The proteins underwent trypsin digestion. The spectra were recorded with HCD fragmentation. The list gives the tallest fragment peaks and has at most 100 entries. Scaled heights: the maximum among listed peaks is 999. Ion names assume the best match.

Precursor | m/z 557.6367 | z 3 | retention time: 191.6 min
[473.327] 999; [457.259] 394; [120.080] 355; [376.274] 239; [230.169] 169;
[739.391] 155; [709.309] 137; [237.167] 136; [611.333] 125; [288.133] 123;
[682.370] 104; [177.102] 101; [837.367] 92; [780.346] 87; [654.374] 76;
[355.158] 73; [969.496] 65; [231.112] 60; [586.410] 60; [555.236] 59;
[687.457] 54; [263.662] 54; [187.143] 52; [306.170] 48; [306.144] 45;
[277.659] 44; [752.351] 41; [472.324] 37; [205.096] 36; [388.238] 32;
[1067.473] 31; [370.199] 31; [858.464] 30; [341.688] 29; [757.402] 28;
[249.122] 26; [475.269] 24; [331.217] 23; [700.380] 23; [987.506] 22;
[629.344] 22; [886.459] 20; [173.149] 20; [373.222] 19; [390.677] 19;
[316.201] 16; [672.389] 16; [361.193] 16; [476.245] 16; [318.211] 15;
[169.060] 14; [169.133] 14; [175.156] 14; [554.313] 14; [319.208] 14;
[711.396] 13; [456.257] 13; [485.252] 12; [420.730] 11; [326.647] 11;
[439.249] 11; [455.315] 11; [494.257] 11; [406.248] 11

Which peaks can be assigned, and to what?
376.274 (y1 +K[TMT6plex]) | 473.327 (y2 +P) | 237.167 (y2 2+) | 586.410 (y3 +L) | 687.457 (y4 +T) | 331.217 (b1 +[TMT6plex]-T) | 388.238 (b2 +G) | 555.236 (b3 +S[Phospho]) | 709.309 (b5 +PG) | 780.346 (b6 +A) | 837.367 (b7 +G) | 455.315 (y2-H2O) | 457.259 (b3-H3PO4) | 554.313 (b4-H3PO4) | 611.333 (b5-H3PO4) | 682.370 (b6-H3PO4) | 739.391 (b7-H3PO4) | 886.459 (b8-H3PO4) | 987.506 (b9-H3PO4) | 1067.473 (b9-H2O) | 752.351 (a6) | 177.102 (internal GF-CO) | 205.096 (internal GF) | 231.112 (internal FT-H2O) | 249.122 (internal FT) | 288.133 (internal GFT-H2O) | 306.144 (internal GFT) | 120.080 (F immonium) | 230.169 (whole tag)

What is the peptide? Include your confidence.
[TMT6plex]-TGS[Phospho]PGAGFTLPK[TMT6plex] (0.99)

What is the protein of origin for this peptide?
AAA+ ATPase domain-containing protein (CHLRE_16g685450v5, A0A2K3CUR8), residues 33 to 44.